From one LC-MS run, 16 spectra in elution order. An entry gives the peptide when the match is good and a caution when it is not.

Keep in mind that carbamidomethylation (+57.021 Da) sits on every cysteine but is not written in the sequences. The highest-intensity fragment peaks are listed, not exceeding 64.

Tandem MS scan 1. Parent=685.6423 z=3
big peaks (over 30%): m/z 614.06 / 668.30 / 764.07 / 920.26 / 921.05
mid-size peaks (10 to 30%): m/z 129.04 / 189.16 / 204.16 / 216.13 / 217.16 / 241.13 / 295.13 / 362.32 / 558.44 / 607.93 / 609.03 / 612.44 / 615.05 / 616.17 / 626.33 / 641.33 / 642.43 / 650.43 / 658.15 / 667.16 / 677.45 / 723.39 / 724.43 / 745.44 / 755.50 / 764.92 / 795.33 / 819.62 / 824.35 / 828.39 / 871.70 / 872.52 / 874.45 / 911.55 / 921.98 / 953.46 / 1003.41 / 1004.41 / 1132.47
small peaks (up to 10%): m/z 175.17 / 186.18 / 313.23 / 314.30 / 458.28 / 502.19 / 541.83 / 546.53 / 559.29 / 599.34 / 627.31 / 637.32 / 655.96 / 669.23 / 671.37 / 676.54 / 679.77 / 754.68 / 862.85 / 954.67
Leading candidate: SQPSQ(deam)PSDHHETPPAAPDR (moderate); alternatively SQ(deam)PSQPSDHHETPPAAPDR (very low)
Localization is not certain.
Explained peaks, taking the likeliest candidate: 175.17 is y1; 216.13 is b2; 295.13 is b3-18; 313.23 is b3; 458.28 is y4; 614.06 is y17(3+) or y11(2+); 626.33 is y6 or b6; 679.77 is p-18(3+); 723.39 is y7; 724.43 is y7+i; 764.07 is y14(2+) or b14(2+); 824.35 is y8; 828.39 is b8 or y15(2+); 874.45 is b17-18(2+); 920.26 is y17(2+); 953.46 is y9

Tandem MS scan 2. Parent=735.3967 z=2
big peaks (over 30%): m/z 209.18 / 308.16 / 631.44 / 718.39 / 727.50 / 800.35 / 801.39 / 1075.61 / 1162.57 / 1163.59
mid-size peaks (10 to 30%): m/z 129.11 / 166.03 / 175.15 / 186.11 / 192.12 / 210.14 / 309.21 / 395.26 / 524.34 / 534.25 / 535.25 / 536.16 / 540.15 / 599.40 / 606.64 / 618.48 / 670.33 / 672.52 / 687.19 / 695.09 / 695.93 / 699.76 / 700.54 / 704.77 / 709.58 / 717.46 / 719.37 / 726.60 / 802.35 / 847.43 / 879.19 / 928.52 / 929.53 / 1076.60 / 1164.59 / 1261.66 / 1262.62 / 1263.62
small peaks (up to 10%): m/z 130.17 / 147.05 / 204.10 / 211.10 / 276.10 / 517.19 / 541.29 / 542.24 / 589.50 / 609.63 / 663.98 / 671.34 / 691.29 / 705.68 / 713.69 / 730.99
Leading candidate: AHVSFKPTVAQQ(deam)R (low); alternatively AHVSFKPTVAQ(deam)QR (very low)
Localization is not certain.
Organism: Homo sapiens
Explained peaks, taking the likeliest candidate: 175.15 is y1; 209.18 is b2; 308.16 is b3; 395.26 is b4; 524.34 is b5-18; 542.24 is b5; 631.44 is y11(2+); 670.33 is b6; 726.60 is p-18(2+); 800.35 is y7; 801.39 is y7+i; 928.52 is y8; 929.53 is y8+i; 1075.61 is y9; 1076.60 is y9+i; 1162.57 is y10; 1163.59 is y10+i; 1261.66 is y11; 1262.62 is y11+i

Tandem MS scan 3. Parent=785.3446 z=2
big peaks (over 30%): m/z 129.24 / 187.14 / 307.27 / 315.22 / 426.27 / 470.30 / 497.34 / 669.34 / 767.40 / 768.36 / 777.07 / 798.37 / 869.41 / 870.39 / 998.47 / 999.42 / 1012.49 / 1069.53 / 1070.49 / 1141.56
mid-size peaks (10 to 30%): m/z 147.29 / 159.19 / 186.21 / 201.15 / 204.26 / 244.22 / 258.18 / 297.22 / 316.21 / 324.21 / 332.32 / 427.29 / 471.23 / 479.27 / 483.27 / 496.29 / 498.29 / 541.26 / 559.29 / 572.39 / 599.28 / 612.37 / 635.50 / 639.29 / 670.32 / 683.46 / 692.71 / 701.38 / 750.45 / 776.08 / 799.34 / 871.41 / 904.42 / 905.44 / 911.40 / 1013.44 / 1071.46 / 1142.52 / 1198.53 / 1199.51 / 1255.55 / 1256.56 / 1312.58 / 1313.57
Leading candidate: GEAGGQ(deam)AEAEGDAPGPR (high)
Chemical formula: C62H96N20O28
Organism: Homo sapiens
Explained peaks: 159.19 is a2; 187.14 is b2; 258.18 is b3; 297.22 is b4-18; 315.22 is b4; 426.27 is y4; 427.29 is y4+i; 479.27 is y5-18; 483.27 is b6-18; 497.34 is y5; 498.29 is y5+i; 572.39 is b7; 612.37 is y6; 669.34 is y7; 670.32 is y7+i; 701.38 is b8; 798.37 is y8; 799.34 is y8+i; 869.41 is y9; 870.39 is y9+i; 998.47 is y10; 999.42 is y10+i; 1069.53 is y11; 1070.49 is y11+i; 1198.53 is y12; 1199.51 is y12+i; 1255.55 is y13; 1256.56 is y13+i; 1312.58 is y14; 1313.57 is y14+i

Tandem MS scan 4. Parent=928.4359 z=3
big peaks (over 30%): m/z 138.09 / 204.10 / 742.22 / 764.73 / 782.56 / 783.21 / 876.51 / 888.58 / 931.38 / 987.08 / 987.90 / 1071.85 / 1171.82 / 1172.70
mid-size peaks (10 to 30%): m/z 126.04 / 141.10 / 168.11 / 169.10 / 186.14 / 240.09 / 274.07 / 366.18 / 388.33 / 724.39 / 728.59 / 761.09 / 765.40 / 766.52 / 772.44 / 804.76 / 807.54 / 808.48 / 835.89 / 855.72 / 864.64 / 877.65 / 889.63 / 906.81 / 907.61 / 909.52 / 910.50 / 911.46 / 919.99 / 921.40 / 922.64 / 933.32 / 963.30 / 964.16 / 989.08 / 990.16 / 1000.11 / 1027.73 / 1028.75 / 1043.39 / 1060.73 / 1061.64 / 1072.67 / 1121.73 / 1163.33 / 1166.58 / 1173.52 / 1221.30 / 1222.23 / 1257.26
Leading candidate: GNVAVTVSGHTCQ(deam)HWSAQTPHTHNR (very low); alternatively GNVAVTVSGHTCQHWSAQ(deam)TPHTHNR (very low)
Localization is not certain.
Explained peaks, taking the likeliest candidate: 728.59 is b8; 888.58 is b17-18(2+); 931.38 is y15(2+); 1000.11 is y16(2+); 1028.75 is y17(2+); 1060.73 is b20(2+); 1071.85 is y18(2+); 1121.73 is y19(2+); 1171.82 is y20(2+); 1257.26 is y22(2+)

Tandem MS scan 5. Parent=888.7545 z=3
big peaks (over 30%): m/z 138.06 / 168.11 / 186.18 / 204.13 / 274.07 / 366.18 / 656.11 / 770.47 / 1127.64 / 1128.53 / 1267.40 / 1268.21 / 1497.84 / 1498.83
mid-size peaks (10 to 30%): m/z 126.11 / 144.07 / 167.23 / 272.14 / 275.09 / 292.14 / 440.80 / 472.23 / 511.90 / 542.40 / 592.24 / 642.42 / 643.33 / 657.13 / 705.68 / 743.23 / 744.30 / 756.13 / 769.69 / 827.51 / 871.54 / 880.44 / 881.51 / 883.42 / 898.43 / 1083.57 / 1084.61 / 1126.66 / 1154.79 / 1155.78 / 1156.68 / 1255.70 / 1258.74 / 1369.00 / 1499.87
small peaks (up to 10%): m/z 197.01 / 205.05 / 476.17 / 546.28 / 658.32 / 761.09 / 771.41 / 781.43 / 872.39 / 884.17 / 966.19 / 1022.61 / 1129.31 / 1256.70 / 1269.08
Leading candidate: RDDDGALHAACQVQ(deam)PSATLDAAQPR (low); alternatively RDDDGALHAACQ(deam)VQPSATLDAAQPR (very low); alternatively RDDDGALHAACQVQPSATLDAAQ(deam)PR (very low); alternatively RDDDGALHAACQVQPSATLDAAQPR isolated at M+1 (very low)
Organism: Homo sapiens
Explained peaks, taking the likeliest candidate: 272.14 is y2 or b2; 440.80 is b8(2+); 511.90 is b10(2+); 542.40 is y5; 546.28 is b15(3+); 656.11 is b12(2+); 705.68 is b13(2+); 743.23 is b7; 756.13 is b22(3+); 761.09 is b14-18(2+); 769.69 is b14(2+); 770.47 is y7; 771.41 is y7+i; 871.54 is y8; 872.39 is y8+i; 880.44 is b8; 1022.61 is b10; 1126.66 is y11; 1255.70 is y12; 1256.70 is y12+i

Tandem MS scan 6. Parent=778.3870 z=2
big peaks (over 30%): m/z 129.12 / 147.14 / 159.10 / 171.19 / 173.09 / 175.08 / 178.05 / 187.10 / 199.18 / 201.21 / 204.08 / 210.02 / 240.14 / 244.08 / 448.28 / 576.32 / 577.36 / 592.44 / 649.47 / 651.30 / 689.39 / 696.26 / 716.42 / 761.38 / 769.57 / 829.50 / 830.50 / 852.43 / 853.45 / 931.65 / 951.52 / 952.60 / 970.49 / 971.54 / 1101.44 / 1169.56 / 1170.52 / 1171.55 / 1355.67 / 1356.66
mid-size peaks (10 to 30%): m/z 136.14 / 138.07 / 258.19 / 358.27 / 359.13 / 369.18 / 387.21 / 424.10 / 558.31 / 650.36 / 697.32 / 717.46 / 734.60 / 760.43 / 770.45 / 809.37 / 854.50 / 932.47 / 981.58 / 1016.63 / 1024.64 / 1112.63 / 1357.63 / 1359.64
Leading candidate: none found

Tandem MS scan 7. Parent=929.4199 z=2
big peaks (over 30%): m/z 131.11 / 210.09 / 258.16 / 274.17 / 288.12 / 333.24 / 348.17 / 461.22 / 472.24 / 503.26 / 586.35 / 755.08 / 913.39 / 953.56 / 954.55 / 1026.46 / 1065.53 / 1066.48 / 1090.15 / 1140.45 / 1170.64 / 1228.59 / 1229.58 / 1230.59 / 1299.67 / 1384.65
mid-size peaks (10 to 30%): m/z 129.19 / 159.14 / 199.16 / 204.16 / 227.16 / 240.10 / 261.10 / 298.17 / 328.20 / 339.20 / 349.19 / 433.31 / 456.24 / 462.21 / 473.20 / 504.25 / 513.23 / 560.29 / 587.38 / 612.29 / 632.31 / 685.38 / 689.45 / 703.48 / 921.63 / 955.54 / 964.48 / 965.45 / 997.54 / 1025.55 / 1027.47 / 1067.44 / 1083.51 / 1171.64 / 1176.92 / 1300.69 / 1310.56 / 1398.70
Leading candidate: ESEQGVYTCTAQ(deam)GIWK (high)
Chemical formula: C80H120N20O29S
Organism: Homo sapiens
Explained peaks: 129.19 is y1-18; 159.14 is imm. W; 199.16 is b2-18; 328.20 is b3-18; 333.24 is y2; 456.24 is b4-18; 503.26 is y4; 513.23 is b5-18; 612.29 is b6-18; 632.31 is y5; 685.38 is y6-18; 703.48 is y6; 964.48 is y8; 1065.53 is y9; 1066.48 is y9+i; 1228.59 is y10; 1229.58 is y10+i; 1310.56 is y11-17; 1384.65 is y12

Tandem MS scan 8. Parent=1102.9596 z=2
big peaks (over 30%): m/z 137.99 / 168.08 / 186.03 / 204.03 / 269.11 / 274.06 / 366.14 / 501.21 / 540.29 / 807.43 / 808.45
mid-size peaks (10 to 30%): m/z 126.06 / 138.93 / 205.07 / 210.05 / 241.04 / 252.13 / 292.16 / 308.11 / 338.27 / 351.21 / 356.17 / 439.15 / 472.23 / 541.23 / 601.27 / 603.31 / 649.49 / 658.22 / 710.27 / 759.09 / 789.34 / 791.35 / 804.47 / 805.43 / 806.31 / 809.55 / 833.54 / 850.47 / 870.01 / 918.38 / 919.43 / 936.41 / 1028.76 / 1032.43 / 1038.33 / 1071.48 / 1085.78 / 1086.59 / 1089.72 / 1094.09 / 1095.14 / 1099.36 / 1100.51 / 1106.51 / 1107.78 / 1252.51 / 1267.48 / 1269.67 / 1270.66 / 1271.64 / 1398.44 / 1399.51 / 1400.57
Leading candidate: no reliable match

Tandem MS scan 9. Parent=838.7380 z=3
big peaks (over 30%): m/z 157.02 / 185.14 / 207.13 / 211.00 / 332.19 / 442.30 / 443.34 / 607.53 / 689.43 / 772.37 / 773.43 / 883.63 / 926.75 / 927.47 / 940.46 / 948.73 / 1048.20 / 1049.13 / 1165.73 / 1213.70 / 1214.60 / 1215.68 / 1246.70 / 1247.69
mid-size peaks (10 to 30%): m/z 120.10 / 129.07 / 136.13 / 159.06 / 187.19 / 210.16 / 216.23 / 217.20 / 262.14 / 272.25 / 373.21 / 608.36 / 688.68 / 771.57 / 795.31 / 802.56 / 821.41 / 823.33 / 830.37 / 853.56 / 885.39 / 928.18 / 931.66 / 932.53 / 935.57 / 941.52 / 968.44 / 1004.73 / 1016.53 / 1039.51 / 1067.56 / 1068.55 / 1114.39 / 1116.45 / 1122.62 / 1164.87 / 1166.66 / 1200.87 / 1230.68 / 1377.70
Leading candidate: IASFSQNCDIYPGKDFVQ(deam)PPTK isolated at M+1 (high)
Chemical formula: C113H169N27O36S
Organism: Homo sapiens
Explained peaks: 120.10 is imm. F; 129.07 is y1-18; 136.13 is imm. Y; 157.02 is a2; 185.14 is b2; 272.25 is b3; 442.30 is y4; 443.34 is y4+i; 689.43 is y12(2+); 883.63 is y15(2+); 931.66 is y16-18(2+); 932.53 is y8; 940.46 is y16(2+); 1004.73 is y17(2+); 1048.20 is y18(2+); 1164.87 is y20(2+); 1200.87 is y21(2+); 1214.60 is y11; 1215.68 is y11+i; 1377.70 is y12

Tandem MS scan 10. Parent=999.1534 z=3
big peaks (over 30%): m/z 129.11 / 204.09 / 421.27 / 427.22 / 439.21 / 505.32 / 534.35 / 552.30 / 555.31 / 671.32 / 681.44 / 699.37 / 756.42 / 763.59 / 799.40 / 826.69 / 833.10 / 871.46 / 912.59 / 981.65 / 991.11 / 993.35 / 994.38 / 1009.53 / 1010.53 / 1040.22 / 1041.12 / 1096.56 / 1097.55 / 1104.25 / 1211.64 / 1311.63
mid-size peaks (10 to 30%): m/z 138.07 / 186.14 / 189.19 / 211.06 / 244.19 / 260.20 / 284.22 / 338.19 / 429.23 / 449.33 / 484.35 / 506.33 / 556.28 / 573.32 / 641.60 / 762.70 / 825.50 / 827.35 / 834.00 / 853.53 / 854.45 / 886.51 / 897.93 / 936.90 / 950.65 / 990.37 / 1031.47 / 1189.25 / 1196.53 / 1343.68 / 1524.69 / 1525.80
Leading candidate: GMADQ(deam)DGLKPTIDKPSEDSPPLEMLGPR (high); alternatively GMADQDGLKPTIDKPSEDSPPLEMLGPR isolated at M+1 (very low)
A deamidated peptide is hard to tell from a heavier isotope of the unmodified one.
Chemical formula: C127H207N33O46S2
Organism: Homo sapiens
Explained peaks, taking the likeliest candidate: 189.19 is b2; 260.20 is b3; 505.32 is y9(2+); 555.31 is y5-18; 573.32 is y5; 762.70 is y14(2+); 826.69 is y15(2+); 912.59 is y8; 950.65 is b18(2+); 993.35 is p-18(3+); 1009.53 is y9; 1010.53 is y9+i; 1031.47 is y19-17(2+) or y19-18(2+); 1040.22 is y19(2+); 1096.56 is y10; 1097.55 is y10+i; 1104.25 is y20(2+); 1189.25 is y22(2+); 1211.64 is y11; 1311.63 is y24(2+); 1343.68 is b13; 1524.69 is y14; 1525.80 is y14+i

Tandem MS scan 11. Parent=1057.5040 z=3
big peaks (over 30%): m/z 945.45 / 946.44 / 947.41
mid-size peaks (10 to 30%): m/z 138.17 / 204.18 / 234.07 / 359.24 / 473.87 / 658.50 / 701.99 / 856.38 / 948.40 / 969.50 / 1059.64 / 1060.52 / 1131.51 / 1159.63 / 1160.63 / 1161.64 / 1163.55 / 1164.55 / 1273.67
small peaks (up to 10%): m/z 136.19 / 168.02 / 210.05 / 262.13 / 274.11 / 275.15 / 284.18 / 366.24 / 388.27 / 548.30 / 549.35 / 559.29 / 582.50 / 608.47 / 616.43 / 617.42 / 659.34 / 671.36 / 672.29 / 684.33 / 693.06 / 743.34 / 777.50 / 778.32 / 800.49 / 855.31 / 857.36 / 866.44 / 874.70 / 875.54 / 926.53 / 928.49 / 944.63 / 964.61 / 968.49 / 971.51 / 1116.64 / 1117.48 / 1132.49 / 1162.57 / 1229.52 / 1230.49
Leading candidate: NFPPSQDASGDLYTTSSQLTLPATQ(deam)CLAGK isolated at M+1 (moderate); alternatively NFPPSQDASGDLYTTSSQ(deam)LTLPATQ(deam)CLAGK (very low)
A deamidated peptide is hard to tell from a heavier isotope of the unmodified one.
Organism: Homo sapiens
Explained peaks, taking the likeliest candidate: 136.19 is imm. Y; 138.17 is y3(2+); 204.18 is y2; 234.07 is a2; 262.13 is b2; 359.24 is b3; 388.27 is y4; 473.87 is y9(2+); 548.30 is y5; 671.36 is b6; 778.32 is y7; 926.53 is b9-18; 928.49 is y9-18; 946.44 is y9; 947.41 is y9+i; 1059.64 is y10; 1060.52 is y10+i; 1160.63 is y11; 1161.64 is y11+i; 1229.52 is b12; 1273.67 is y12

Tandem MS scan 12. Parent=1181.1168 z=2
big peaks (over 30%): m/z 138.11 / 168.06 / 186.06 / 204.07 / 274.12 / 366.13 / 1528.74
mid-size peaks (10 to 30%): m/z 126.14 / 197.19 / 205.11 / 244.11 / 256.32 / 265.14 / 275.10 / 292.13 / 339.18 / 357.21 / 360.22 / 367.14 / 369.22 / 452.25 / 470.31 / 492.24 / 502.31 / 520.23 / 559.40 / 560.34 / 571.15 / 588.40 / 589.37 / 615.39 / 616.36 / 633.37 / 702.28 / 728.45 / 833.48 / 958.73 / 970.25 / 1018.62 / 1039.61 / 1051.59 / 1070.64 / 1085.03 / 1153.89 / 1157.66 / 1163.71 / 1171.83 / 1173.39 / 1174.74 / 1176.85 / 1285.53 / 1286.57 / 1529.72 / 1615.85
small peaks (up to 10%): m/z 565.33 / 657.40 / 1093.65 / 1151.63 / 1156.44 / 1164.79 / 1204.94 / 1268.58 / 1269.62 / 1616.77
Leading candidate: YTIAALLSPYSYSTTAVVTN(deam)PK (moderate)
Explained peaks: 244.11 is y2; 265.14 is b2; 360.22 is b3-18; 492.24 is a5; 502.31 is b5-18; 520.23 is b5; 559.40 is y5; 615.39 is b6-18; 633.37 is b6; 728.45 is b7-18; 833.48 is b8; 1018.62 is y10; 1093.65 is b10; 1268.58 is y12; 1269.62 is y12+i; 1528.74 is y14; 1529.72 is y14+i; 1615.85 is y15; 1616.77 is y15+i

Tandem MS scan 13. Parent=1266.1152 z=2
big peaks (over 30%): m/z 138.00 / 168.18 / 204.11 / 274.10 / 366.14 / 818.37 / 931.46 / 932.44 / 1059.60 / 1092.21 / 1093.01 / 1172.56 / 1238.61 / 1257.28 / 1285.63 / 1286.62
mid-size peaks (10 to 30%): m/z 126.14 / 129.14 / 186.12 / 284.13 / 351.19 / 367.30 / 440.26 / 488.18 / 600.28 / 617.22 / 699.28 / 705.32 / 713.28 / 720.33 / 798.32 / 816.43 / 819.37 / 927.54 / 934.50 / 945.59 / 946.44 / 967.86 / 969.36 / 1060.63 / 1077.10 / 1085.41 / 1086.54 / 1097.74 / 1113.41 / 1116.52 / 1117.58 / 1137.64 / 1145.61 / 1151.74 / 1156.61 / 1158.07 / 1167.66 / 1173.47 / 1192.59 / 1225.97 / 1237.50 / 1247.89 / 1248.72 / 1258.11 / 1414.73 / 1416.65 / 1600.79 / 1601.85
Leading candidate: SMGGKEDLIWELLNQ(deam)AQEHFGK (high); alternatively SMGGKEDLIWELLN(deam)QAQEHFGK (very low)
Localization is not certain.
Chemical formula: C112H171N29O36S
Organism: Homo sapiens
Explained peaks, taking the likeliest candidate: 129.14 is y1-18; 186.12 is y2-18; 204.11 is y2; 351.19 is y3; 488.18 is y4; 600.28 is y5-17; 617.22 is y5; 705.32 is b7; 798.32 is y7-18; 816.43 is y7; 818.37 is b8; 931.46 is b9; 932.44 is b9+i; 945.59 is y8; 1059.60 is y9; 1060.63 is y9+i; 1117.58 is b10; 1172.56 is y10; 1173.47 is y10+i; 1257.28 is p-18(2+); 1285.63 is y11; 1286.62 is y11+i; 1414.73 is y12; 1600.79 is y13; 1601.85 is y13+i

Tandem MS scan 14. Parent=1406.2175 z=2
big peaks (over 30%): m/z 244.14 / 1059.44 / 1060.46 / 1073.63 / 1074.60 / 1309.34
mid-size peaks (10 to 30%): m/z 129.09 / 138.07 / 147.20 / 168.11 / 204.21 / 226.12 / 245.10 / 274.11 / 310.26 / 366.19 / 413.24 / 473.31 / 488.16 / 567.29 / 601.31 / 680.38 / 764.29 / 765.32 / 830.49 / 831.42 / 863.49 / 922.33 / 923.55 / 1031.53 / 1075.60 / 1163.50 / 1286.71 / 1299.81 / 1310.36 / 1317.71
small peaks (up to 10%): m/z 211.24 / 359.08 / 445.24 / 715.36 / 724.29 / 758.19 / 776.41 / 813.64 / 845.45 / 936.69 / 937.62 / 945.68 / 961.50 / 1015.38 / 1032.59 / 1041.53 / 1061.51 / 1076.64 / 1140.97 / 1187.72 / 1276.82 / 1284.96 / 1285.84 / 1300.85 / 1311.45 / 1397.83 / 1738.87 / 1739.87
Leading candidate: VVSMDENFHPLNELIPLVYIQ(deam)DPK (very high)
Chemical formula: C129H199N29O39S
Organism: Homo sapiens
Explained peaks: 129.09 is y1-18; 147.20 is y1; 226.12 is y2-18; 244.14 is y2; 359.08 is y3; 488.16 is y4; 601.31 is y5; 715.36 is y12(2+); 758.19 is b7-17; 764.29 is y6; 765.32 is y6+i; 813.64 is b14(2+); 845.45 is y7-18; 863.49 is y7; 922.33 is b8; 936.69 is y16-18(2+); 945.68 is y16(2+); 1031.53 is a9; 1041.53 is b9-18; 1059.44 is b9; 1060.46 is b9+i; 1073.63 is y9; 1074.60 is y9+i; 1299.81 is y11; 1300.85 is y11+i; 1738.87 is b15; 1739.87 is b15+i

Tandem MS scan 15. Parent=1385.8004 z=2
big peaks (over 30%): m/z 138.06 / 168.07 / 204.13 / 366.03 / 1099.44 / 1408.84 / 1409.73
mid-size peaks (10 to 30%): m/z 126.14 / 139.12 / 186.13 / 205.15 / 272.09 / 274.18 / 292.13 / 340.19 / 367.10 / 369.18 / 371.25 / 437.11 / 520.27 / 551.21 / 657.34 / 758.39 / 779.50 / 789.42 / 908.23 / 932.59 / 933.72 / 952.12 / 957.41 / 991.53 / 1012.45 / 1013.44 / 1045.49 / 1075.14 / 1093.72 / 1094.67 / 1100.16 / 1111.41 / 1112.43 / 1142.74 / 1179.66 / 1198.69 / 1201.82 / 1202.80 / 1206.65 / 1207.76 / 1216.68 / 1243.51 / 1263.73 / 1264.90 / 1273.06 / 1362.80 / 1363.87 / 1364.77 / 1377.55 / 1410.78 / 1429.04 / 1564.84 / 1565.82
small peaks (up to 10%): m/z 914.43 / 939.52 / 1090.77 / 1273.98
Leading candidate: LLLFSPSVVHLGVPLSVGVQLQ(deam)DVPR (low); alternatively LLLFSPSVVHLGVPLSVGVQ(deam)LQDVPR (low)
Localization is not certain.
Explained peaks, taking the likeliest candidate: 272.09 is y2; 340.19 is b3; 371.25 is y3; 758.39 is b7; 908.23 is y17(2+); 1012.45 is y9; 1013.44 is y9+i; 1093.72 is b10; 1094.67 is y10-17; 1099.44 is y21(2+); 1111.41 is y10; 1112.43 is y10+i; 1142.74 is y22(2+); 1198.69 is y11; 1206.65 is b11; 1207.76 is b11+i; 1263.73 is b12; 1264.90 is b12+i; 1362.80 is b13; 1408.84 is y13; 1564.84 is y15; 1565.82 is y15+i

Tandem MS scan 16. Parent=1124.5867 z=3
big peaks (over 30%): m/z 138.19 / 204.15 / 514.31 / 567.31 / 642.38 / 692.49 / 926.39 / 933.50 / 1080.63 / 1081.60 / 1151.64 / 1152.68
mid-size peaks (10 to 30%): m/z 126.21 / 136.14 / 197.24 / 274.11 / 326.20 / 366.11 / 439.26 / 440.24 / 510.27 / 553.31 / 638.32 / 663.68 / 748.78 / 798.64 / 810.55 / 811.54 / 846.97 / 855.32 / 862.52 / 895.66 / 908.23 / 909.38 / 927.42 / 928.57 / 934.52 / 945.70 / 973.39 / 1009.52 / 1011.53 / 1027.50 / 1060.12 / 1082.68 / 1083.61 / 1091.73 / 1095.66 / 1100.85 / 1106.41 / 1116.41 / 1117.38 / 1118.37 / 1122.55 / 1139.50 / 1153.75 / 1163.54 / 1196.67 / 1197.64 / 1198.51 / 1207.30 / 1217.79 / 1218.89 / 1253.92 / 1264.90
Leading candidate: AIAANEADAVTLDAGLVYDAYLAPNNLKPVVAE (high)
Chemical formula: C151H239N37O50
Organism: Homo sapiens
Explained peaks: 136.14 is imm. Y; 514.31 is y5; 553.31 is b6-17; 642.38 is y6; 692.49 is b15(2+); 748.78 is b16(2+); 798.64 is b17(2+); 926.39 is b10; 927.42 is b10+i; 1009.52 is b11-18; 1027.50 is b11; 1080.63 is y10; 1081.60 is y10+i; 1122.55 is b12-18; 1151.64 is y11; 1152.68 is y11+i

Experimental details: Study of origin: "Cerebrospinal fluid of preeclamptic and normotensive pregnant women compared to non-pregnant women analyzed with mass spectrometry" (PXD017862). Sampled organism(s): Homo sapiens. Sample conditions: material: cerebrospinal fluid. The sample was digested using trypsin. Instrument: Orbitrap Fusion Lumos; fragmentation: HCD. MS2 resolution: low (0.5 m/z tolerance).